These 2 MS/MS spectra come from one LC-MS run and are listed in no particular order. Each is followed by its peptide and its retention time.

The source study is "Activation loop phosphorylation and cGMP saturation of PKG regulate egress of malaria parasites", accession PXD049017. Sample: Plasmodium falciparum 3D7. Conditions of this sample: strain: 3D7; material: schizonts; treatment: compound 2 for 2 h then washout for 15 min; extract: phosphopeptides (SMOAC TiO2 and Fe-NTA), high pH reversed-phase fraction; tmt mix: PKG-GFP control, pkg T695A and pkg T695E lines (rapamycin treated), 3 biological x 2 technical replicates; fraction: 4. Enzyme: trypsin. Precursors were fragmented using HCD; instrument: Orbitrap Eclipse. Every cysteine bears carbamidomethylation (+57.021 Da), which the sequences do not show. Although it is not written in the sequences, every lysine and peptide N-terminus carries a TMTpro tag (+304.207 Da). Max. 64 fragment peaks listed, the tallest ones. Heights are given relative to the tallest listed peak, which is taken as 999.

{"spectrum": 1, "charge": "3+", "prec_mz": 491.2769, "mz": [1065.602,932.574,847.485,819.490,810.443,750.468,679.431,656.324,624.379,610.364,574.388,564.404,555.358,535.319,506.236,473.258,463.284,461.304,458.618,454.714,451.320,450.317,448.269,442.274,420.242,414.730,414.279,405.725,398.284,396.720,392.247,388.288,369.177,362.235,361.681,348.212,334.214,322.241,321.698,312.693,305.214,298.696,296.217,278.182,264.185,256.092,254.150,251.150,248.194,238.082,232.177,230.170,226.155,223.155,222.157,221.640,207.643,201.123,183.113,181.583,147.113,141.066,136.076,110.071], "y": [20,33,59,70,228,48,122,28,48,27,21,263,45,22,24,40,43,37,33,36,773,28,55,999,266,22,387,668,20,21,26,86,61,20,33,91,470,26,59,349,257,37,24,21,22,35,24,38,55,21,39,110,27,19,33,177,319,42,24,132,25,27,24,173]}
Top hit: HIS[Phospho]ADIK 0.99
Assignments:
* 110.071 = immonium H
* 221.640 = b1++
* 278.182 = b2++
* 305.214 = intact tag
* 312.693 = b3-H3PO4++
* 348.212 = b4-H3PO4++
* 361.681 = b3++
* 405.725 = b5-H3PO4++
* 414.279 = a1+
* 442.274 = b1+
* 451.320 = y1+
* 454.714 = b5++
* 458.618 = prec-H3PO4+++
* 555.358 = b2+
* 564.404 = y2+
* 624.379 = b3-H3PO4+
* 679.431 = y3+
* 750.468 = y4+
* 810.443 = b5-H3PO4+
* 819.490 = y5-H3PO4+
* 932.574 = y6-H3PO4+
RT (min): 55.1

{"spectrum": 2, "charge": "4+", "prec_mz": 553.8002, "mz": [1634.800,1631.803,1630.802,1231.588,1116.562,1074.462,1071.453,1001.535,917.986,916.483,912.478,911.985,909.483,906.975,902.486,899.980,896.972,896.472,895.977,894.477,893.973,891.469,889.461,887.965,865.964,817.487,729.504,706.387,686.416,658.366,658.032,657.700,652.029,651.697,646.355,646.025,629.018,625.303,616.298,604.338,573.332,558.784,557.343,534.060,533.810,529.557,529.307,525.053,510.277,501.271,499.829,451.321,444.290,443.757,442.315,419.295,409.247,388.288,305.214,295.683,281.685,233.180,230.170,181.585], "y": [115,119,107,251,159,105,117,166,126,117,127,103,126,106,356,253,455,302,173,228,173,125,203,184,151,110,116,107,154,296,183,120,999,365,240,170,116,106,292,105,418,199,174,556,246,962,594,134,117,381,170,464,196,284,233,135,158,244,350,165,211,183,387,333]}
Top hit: RELNS[Phospho]DDDKK 0.99
Assignments:
* 295.683 = b2++
* 305.214 = intact tag
* 409.247 = b4++
* 442.315 = y2++
* 443.757 = b5-H3PO4++
* 451.321 = y1+
* 499.829 = y3++
* 501.271 = b6-H3PO4++
* 529.307 = prec-H3PO4++++
* 529.557 = prec-H3PO4++++ 13C
* 557.343 = y4++
* 558.784 = b7-H3PO4++
* 573.332 = b2-NH3+
* 616.298 = b8-H3PO4++
* 686.416 = b3-NH3+
* 706.387 = y7-H3PO4++
* 817.487 = b4+
* 1001.535 = b6-H3PO4+
* 1116.562 = b7-H3PO4+
* 1231.588 = b8-H3PO4+
RT (min): 44.3